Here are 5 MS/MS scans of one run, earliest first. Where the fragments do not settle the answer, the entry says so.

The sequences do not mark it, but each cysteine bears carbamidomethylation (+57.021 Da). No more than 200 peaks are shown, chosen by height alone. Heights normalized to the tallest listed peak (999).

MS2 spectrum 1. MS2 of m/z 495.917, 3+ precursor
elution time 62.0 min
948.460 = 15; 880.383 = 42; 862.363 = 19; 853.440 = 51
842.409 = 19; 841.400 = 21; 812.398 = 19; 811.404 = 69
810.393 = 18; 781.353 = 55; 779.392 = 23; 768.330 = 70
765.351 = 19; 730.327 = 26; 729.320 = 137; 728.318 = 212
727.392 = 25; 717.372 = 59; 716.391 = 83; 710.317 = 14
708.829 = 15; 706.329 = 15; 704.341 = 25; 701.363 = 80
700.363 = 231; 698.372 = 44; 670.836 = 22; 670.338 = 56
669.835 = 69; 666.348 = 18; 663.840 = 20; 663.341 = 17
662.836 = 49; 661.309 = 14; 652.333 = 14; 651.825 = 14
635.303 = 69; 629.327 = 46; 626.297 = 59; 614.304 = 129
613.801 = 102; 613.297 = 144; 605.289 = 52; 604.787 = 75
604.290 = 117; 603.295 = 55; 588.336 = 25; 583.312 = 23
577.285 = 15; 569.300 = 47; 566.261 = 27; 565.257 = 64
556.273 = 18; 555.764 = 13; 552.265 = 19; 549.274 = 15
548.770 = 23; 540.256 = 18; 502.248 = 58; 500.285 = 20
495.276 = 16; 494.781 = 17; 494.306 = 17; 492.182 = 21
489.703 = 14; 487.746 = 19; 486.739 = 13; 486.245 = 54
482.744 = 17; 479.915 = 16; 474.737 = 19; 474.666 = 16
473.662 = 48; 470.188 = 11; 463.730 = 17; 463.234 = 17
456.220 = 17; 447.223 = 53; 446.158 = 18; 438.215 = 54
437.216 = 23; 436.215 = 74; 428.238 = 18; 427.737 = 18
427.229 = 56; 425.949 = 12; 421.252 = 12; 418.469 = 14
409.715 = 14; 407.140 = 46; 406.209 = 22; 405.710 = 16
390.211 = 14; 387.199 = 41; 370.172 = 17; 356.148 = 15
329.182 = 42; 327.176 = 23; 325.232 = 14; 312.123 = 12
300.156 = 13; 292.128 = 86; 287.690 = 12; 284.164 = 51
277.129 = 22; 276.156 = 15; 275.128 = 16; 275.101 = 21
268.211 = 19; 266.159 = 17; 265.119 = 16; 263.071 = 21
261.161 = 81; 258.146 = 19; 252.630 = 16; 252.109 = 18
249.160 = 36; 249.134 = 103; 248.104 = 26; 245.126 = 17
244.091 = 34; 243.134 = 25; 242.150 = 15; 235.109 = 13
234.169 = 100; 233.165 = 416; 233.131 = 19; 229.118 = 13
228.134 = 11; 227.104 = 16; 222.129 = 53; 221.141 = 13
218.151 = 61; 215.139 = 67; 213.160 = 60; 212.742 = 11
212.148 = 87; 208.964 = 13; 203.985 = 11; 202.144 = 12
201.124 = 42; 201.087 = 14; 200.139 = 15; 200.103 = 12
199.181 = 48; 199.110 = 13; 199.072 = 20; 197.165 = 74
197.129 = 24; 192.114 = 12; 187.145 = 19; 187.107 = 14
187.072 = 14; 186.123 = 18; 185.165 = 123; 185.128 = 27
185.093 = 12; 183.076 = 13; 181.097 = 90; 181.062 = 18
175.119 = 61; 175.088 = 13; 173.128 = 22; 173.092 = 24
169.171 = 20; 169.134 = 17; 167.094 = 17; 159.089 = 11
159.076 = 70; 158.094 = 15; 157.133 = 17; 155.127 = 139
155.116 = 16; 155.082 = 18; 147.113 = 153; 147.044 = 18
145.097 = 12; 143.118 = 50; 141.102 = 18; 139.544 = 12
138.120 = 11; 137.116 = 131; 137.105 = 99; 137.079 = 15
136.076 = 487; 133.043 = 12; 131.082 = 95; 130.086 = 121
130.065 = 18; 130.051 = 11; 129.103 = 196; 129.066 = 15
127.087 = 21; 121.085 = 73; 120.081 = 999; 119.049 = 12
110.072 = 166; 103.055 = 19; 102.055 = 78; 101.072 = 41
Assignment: FLENEHQQ(deam)LQAK
Chance of being right: 55%
Lower-ranked matches: FLENEHQQLQ(deam)AK [35%]; FLENEHQ(deam)QLQAK [5%]
Observed mass: 1484.729 Da
Fragment ions (first sequence): 101.072 (Q immonium), 102.055 (E immonium), 110.072 (H immonium), 120.081 (F immonium), 121.085 (F immonium isotope), 129.103 (y1-H2O), 130.086 (y1-NH3), 147.113 (y1), 200.139 (y2-H2O), 201.124 (y2-NH3), 218.151 (y2), 233.165 (a2), 234.169 (a2 isotope), 261.161 (b2), 329.182 (y3-NH3), 427.229 (y7++), 482.744 (y8-H2O++), 540.256 (y9-NH3++), 548.770 (y9++), 549.274 (y9++ isotope), 588.336 (y5), 604.290 (y10-H2O++), 604.787 (y10-H2O++ isotope), 605.289 (y10-H2O++ 2nd isotope), 613.297 (y10++), 613.801 (y10++ isotope), 614.304 (y10++ 2nd isotope), 626.297 (b10-NH3++), 661.309 (b11-H2O++), 669.835 (y11++), 670.338 (y11++ isotope), 670.836 (y11++ 2nd isotope), 716.391 (y6), 853.440 (y7), 880.383 (b7-H2O)

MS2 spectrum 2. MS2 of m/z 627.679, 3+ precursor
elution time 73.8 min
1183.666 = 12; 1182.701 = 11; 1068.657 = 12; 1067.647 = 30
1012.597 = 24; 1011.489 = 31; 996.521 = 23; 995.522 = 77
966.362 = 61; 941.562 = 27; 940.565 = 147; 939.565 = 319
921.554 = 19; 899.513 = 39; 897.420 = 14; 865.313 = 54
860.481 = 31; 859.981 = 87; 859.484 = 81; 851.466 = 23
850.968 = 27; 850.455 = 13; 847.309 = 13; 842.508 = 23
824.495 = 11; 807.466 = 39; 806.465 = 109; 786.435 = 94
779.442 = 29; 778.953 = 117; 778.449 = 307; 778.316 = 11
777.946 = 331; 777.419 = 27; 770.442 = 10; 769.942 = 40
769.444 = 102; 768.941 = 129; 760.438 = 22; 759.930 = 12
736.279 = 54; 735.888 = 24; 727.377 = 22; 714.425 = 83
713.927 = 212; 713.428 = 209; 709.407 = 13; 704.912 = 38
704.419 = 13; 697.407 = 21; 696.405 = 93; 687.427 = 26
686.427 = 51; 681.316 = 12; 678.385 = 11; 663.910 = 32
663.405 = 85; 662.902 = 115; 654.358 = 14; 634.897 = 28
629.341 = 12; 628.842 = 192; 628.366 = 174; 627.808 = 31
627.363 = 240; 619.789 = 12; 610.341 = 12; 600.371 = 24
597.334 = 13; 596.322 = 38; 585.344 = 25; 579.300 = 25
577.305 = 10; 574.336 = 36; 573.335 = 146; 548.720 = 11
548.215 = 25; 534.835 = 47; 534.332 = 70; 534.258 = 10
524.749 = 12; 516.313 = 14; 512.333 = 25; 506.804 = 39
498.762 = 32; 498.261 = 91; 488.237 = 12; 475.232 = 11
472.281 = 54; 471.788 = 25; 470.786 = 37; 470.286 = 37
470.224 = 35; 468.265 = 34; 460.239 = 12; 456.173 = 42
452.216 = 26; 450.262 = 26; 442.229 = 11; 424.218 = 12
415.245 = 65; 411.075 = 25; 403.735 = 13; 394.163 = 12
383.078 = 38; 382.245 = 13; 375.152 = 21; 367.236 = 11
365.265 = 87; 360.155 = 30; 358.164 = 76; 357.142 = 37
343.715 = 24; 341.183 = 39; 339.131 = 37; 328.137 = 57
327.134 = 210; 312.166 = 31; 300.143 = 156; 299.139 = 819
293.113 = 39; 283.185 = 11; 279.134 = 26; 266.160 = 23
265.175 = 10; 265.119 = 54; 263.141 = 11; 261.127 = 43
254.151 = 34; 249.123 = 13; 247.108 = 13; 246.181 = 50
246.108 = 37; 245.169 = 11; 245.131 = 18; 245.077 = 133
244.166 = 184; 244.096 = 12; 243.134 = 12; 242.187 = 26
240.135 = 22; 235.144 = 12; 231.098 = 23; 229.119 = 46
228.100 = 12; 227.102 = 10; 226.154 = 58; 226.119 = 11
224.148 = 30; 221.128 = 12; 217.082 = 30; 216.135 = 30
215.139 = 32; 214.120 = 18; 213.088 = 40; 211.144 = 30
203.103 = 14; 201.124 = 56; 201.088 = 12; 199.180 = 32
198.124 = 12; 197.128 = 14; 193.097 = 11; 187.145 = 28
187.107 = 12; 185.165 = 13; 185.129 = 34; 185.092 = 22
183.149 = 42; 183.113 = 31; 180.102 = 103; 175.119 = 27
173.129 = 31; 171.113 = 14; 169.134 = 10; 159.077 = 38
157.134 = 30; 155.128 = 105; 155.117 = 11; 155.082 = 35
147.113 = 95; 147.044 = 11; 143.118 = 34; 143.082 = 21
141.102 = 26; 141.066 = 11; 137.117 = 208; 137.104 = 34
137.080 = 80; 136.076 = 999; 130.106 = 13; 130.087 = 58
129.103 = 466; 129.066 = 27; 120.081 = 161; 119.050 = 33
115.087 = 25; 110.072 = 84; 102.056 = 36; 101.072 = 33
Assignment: YYETGSIKPGVIGGSKPK
Chance of being right: 99%
Lower-ranked matches: -
Calculated monoisotopic mass: 1880.0044 Da
Observed mass: 1880.015 Da
Fragment ions: 102.056 (E immonium), 129.103 (y1-H2O), 130.087 (y1-NH3), 130.106 (y1-H2O isotope), 136.076 (Y immonium), 137.080 (Y immonium isotope), 141.066 (TG-H2O internal), 143.118 (IG-CO internal), 147.113 (y1), 155.082 (PG internal), 159.077 (TG internal), 171.113 (IG internal), 173.129 (SI-CO internal), 183.113 (SI-H2O internal), 198.124 (SK-H2O internal), 201.124 (SI internal), 203.103 (ET-CO internal), 213.088 (ET-H2O internal), 216.135 (SK internal), 226.154 (y2-H2O), 228.100 (TGS-H2O internal), 231.098 (ET internal), 242.187 (IK internal), 244.166 (y2), 245.169 (y2 isotope), 246.108 (TGS internal), 254.151 (PGV internal), 265.119 (YE-CO internal), 293.113 (YE internal), 299.139 (a2), 300.143 (a2 isotope), 327.134 (b2), 328.137 (b2 isotope), 343.715 (y7++), 367.236 (PGVI internal), 375.152 (ETGS internal), 382.245 (KPGV internal), 394.163 (YET internal), 456.173 (b3), 470.286 (y10++), 470.786 (y10++ isotope), 516.313 (y5), 534.332 (y11++), 534.835 (y11++ isotope), 573.335 (y6), 574.336 (y6 isotope), 662.902 (y14++), 663.405 (y14++ isotope), 663.910 (y14++ 2nd isotope), 686.427 (y7), 687.427 (y7 isotope), 704.419 (y15-H2O++), 704.912 (y15-NH3++), 713.428 (y15++), 713.927 (y15++ isotope), 714.425 (y15++ 2nd isotope), 768.941 (y16-H2O++), 769.444 (y16-H2O++ isotope), 769.942 (y16-H2O++ 2nd isotope), 770.442 (y16-H2O++ 3rd isotope), 777.946 (y16++), 778.449 (y16++ isotope), 778.953 (y16++ 2nd isotope), 824.495 (y9-H2O), 842.508 (y9), 850.968 (y17-NH3++), 851.466 (y17-NH3++ isotope), 859.484 (y17++), 859.981 (y17++ isotope), 860.481 (y17++ 2nd isotope), 921.554 (y10-H2O), 939.565 (y10), 940.565 (y10 isotope), 941.562 (y10 2nd isotope), 1067.647 (y11), 1068.657 (y11 isotope)

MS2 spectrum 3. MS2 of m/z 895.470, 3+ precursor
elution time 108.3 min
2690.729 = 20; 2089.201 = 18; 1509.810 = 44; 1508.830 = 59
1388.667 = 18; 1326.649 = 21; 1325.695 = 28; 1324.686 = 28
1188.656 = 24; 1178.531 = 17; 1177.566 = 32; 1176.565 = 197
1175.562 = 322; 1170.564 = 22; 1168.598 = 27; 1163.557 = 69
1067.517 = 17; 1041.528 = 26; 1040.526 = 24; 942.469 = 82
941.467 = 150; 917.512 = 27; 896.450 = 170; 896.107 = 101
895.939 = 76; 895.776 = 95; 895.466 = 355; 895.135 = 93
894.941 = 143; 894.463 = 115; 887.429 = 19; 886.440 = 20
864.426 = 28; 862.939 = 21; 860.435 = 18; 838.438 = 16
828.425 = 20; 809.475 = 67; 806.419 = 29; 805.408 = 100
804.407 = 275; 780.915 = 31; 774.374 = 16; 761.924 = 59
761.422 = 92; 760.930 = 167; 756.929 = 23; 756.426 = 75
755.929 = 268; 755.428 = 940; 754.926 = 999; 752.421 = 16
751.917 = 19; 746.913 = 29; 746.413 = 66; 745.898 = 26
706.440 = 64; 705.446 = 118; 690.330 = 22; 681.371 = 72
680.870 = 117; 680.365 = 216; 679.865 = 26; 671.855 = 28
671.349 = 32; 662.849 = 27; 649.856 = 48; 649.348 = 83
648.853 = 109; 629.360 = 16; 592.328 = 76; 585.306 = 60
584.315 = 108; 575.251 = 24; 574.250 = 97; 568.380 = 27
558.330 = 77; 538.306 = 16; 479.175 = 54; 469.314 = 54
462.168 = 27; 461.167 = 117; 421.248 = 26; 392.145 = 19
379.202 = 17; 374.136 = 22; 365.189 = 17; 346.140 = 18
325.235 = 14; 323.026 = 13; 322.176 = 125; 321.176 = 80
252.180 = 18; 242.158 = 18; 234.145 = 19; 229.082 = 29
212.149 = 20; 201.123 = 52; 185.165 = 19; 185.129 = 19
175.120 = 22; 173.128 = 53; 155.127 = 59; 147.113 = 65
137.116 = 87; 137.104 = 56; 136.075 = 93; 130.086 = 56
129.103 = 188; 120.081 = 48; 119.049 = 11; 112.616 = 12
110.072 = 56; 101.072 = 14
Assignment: (carb)-ESYSIYVYKVLKQVHPDTGISSK
Chance of being right: 90%
Lower-ranked matches: -
Calculated monoisotopic mass: 2683.3857 Da
Observed mass: 2683.388 Da
Fragment ions: 101.072 (Q immonium), 110.072 (H immonium), 129.103 (y1-H2O), 130.086 (y1-NH3), 136.075 (Y immonium), 147.113 (y1), 234.145 (y2), 321.176 (y3), 469.314 (VLKQ internal), 592.328 (y6), 648.853 (y12++), 690.330 (y7-NH3), 746.413 (y14-NH3++), 746.913 (y14-NH3++ isotope), 754.926 (y14++), 755.428 (y14++ isotope), 755.929 (y14++ 2nd isotope), 756.426 (y14++ 3rd isotope), 804.407 (y8), 805.408 (y8 isotope), 895.466 (precursor+++), 941.467 (y9), 942.469 (y9 isotope), 1040.526 (y10), 1041.528 (y10 isotope), 1168.598 (y11), 1508.830 (y14)

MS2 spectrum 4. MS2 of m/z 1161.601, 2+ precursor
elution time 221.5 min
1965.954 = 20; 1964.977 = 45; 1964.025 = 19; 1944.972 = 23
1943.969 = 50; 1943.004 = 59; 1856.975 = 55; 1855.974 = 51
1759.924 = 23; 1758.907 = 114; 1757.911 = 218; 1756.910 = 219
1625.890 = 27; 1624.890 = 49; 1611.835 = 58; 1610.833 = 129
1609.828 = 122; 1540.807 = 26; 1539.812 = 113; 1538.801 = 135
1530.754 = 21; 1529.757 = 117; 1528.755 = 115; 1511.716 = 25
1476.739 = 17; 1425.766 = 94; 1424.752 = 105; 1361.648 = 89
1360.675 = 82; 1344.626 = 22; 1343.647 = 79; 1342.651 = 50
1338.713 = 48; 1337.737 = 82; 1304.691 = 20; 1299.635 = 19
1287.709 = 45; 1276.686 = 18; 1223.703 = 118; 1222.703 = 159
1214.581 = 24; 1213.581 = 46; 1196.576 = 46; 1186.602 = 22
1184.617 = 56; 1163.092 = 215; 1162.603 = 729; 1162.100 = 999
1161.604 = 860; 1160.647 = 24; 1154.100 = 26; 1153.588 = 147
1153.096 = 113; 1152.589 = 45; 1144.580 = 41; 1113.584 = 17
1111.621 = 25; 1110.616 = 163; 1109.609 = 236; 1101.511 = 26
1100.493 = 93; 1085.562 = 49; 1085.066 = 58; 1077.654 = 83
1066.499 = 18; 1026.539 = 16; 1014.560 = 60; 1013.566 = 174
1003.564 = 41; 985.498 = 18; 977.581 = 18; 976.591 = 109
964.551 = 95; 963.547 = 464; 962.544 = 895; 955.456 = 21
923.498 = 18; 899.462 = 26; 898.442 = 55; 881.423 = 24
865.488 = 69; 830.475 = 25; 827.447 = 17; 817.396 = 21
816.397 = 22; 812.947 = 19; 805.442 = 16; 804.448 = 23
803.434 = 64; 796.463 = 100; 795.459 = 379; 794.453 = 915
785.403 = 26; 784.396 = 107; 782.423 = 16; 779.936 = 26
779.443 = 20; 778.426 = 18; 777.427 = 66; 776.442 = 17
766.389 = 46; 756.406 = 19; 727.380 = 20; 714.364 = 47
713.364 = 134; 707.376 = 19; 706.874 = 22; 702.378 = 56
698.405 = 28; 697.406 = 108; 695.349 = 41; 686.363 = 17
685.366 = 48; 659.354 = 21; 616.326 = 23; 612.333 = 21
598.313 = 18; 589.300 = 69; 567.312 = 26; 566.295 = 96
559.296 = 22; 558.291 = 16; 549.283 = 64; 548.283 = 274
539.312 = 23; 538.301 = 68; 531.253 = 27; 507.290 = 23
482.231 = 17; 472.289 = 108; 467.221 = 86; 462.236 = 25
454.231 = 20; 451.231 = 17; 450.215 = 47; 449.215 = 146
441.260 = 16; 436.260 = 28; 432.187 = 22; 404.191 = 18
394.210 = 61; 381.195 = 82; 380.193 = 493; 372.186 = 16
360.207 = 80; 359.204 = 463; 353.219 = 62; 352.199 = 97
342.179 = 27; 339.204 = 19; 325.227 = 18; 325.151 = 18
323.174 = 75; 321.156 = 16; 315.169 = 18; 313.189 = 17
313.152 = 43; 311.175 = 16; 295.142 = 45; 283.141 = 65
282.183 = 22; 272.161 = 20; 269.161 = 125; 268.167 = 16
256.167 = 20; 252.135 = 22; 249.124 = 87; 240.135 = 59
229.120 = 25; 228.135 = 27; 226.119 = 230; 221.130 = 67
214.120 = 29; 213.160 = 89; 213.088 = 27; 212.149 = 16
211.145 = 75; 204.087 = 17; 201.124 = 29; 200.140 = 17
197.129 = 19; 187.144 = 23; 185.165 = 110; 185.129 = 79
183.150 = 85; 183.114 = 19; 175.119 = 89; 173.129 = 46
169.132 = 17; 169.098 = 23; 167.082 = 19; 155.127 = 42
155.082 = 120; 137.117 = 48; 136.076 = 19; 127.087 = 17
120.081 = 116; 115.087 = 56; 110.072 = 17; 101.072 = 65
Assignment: PGPQSVFANSDLFPAPPQIPSR
Chance of being right: 99%
Lower-ranked matches: -
Calculated monoisotopic mass: 2321.1804 Da
Observed mass: 2321.187 Da
Fragment ions: 101.072 (Q immonium), 120.081 (F immonium), 127.087 (a2), 155.082 (b2), 169.098 (PA internal), 175.119 (y1), 183.150 (IP-CO internal), 201.124 (DL-CO internal), 211.145 (IP internal), 212.149 (IP internal isotope), 226.119 (PQ internal), 229.120 (DL internal), 252.135 (b3), 283.141 (GPQ internal), 295.142 (PQS-H2O internal), 313.152 (PQS internal), 315.169 (QSV internal), 323.174 (PPQ internal), 339.204 (PQI internal), 342.179 (y3-NH3), 352.199 (a4), 359.204 (y3), 360.207 (y3 isotope), 380.193 (b4), 381.195 (b4 isotope), 394.210 (APPQ internal), 449.215 (b5-H2O), 450.215 (b5-H2O isotope), 462.236 (QSVF internal), 467.221 (b5), 472.289 (y4), 538.301 (a6), 548.283 (b6-H2O), 549.283 (b6-H2O isotope), 566.295 (b6), 685.366 (a7), 686.363 (a7 isotope), 695.349 (b7-H2O), 697.406 (y6), 698.405 (y6 isotope), 713.364 (b7), 714.364 (b7 isotope), 756.406 (a8), 766.389 (b8-H2O), 776.442 (y7-H2O), 777.427 (y7-NH3), 778.426 (y7-NH3 isotope), 784.396 (b8), 785.403 (b8 isotope), 794.453 (y7), 795.459 (y7 isotope), 796.463 (y7 2nd isotope), 865.488 (y8), 881.423 (b9-NH3), 898.442 (b9), 962.544 (y9), 963.547 (y9 isotope), 964.551 (y9 2nd isotope), 1100.493 (b11), 1109.609 (y10), 1110.616 (y10 isotope), 1111.621 (y10 2nd isotope), 1152.589 (precursor-H2O++), 1153.096 (precursor-NH3++), 1153.588 (precursor-NH3++ isotope), 1161.604 (precursor++), 1162.100 (precursor++ isotope), 1162.603 (precursor++ 2nd isotope), 1196.576 (b12-NH3), 1213.581 (b12), 1214.581 (b12 isotope), 1222.703 (y11), 1223.703 (y11 isotope), 1337.737 (y12), 1342.651 (b13-H2O), 1343.647 (b13-NH3), 1360.675 (b13), 1424.752 (y13), 1425.766 (y13 isotope), 1511.716 (b15-NH3), 1528.755 (b15), 1529.757 (b15 isotope), 1530.754 (b15 2nd isotope), 1538.801 (y14), 1539.812 (y14 isotope), 1540.807 (y14 2nd isotope), 1609.828 (y15), 1610.833 (y15 isotope), 1611.835 (y15 2nd isotope), 1756.910 (y16), 1757.911 (y16 isotope), 1758.907 (y16 2nd isotope), 1759.924 (y16 3rd isotope), 1855.974 (y17), 1856.975 (y17 isotope), 1943.004 (y18), 1964.025 (b19)

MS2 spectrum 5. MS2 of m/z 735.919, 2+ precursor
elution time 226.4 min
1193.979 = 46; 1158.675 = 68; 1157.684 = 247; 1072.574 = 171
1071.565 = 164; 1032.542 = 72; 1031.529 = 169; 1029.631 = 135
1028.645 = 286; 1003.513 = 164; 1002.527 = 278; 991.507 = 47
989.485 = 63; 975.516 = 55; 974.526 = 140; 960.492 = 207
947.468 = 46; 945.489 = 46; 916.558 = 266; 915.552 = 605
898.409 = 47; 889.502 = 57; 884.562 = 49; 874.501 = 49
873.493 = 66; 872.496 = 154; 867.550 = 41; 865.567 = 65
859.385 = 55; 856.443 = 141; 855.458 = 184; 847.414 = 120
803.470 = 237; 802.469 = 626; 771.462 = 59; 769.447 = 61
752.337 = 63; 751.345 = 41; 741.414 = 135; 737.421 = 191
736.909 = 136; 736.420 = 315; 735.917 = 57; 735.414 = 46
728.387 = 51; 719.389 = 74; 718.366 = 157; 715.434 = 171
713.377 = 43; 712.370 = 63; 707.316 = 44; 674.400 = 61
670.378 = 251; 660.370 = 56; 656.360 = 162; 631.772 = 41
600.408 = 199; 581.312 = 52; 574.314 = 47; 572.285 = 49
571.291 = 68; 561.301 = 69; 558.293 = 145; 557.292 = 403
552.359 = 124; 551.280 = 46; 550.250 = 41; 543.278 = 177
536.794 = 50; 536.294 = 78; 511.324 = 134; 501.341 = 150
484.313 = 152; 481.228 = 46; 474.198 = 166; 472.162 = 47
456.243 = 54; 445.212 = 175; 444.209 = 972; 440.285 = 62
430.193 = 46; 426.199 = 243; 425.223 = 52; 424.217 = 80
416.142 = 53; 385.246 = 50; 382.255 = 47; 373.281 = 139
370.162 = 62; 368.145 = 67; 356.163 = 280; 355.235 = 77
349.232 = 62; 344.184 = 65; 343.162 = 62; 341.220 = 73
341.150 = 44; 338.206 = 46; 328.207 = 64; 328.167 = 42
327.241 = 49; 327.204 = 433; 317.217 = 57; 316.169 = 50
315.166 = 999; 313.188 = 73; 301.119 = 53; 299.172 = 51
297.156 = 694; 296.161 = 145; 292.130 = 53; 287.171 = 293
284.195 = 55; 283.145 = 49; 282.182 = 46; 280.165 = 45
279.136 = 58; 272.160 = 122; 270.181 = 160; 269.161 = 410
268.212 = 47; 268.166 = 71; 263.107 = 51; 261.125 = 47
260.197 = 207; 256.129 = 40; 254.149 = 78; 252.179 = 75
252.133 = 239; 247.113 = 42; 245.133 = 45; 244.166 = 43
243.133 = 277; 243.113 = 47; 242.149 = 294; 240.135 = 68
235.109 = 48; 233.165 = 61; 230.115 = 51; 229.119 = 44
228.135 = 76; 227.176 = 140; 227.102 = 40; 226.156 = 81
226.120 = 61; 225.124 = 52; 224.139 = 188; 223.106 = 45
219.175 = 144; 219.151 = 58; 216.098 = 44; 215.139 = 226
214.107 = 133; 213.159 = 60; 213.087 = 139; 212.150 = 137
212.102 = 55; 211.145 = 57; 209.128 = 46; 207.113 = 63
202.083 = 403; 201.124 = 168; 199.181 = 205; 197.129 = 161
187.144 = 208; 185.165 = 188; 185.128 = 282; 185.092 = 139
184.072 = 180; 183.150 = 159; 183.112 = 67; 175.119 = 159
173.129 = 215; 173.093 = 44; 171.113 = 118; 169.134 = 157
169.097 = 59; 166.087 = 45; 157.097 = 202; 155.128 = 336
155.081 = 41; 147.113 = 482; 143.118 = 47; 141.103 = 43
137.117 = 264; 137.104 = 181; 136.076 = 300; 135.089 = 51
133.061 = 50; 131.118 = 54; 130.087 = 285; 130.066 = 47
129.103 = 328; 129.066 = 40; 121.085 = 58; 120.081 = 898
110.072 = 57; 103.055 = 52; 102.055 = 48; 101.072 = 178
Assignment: (ac)-GTIEILSDVQLIK
Chance of being right: 90%
Lower-ranked matches: -
Calculated monoisotopic mass: 1469.8341 Da
Observed mass: 1469.823 Da
Fragment ions: 101.072 (Q immonium), 102.055 (E immonium), 129.103 (y1-H2O), 130.087 (y1-NH3), 147.113 (y1), 173.093 (a2), 260.197 (y2), 296.161 (b3-H2O), 373.281 (y3), 484.313 (y4-NH3), 501.341 (y4), 600.408 (y5), 715.434 (y6), 802.469 (y7), 803.470 (y7 isotope), 915.552 (y8), 916.558 (y8 isotope), 1028.645 (y9), 1157.684 (y10)

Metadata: The material is from Homo sapiens. Sample details: material: formalin-fixed paraffin-embedded tumor tissue; clinical group: diffuse large B-cell lymphoma; mixed: patient tumor and super-SILAC cell line standard; extract: tryptic peptides, strong anion exchange fractionation. Peptides were produced with trypsin as the protease. Fragmentation technique: HCD.